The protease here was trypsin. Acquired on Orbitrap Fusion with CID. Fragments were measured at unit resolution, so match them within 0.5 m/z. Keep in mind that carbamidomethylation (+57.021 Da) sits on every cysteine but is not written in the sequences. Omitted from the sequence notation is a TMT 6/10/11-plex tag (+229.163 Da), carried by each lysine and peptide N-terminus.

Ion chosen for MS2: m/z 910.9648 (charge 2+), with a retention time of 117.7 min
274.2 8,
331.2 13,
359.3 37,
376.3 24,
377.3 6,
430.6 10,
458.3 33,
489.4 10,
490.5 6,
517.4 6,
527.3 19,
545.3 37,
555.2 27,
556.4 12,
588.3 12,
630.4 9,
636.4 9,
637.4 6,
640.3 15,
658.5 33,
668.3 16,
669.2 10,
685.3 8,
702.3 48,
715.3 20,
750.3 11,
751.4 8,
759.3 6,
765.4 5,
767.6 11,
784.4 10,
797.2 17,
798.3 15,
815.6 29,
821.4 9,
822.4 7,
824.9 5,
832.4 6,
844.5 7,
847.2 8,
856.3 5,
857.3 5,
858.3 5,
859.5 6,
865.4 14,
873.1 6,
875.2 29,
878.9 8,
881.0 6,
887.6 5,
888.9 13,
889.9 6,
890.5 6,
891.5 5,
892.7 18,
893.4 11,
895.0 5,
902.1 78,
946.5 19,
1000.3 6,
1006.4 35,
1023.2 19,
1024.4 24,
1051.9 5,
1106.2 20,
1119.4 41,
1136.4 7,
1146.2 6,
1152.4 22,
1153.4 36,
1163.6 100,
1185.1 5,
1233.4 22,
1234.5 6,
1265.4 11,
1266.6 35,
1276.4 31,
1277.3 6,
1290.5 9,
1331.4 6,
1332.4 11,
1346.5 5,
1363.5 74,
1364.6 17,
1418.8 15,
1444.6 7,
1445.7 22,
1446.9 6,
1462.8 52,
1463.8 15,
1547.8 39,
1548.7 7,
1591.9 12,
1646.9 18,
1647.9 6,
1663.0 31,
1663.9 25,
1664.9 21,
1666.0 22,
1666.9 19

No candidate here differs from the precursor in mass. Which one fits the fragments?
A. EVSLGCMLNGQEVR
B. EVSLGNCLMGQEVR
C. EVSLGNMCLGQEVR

It's A: EVSLGCMLNGQEVR.

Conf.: very high
Fragment ions:
y2+ 274.2
a1+ 331.2
b1+ 359.3
b2+ 458.3
a3+ 517.4
b3-H2O+ 527.3
b3+ 545.3
y5+ 588.3
a4+ 630.4
b4-H2O+ 640.3
b4+ 658.5
y6-NH3+ 685.3
y6+ 702.3
b5+ 715.3
y7+ 815.6
parent-H2O++ 902.1
y8+ 946.5
b7+ 1006.4
b8+ 1119.4
y10+ 1163.6
y11+ 1276.4
y11+ isotope 1277.3
b10+ 1290.5
y12+ 1363.5
y12+ isotope 1364.6
b11+ 1418.8
y13-H2O+ 1444.6
y13-NH3+ 1445.7
y13+ 1462.8
y13+ isotope 1463.8
b12+ 1547.8
b12+ isotope 1548.7
b13+ 1646.9
b13+ isotope 1647.9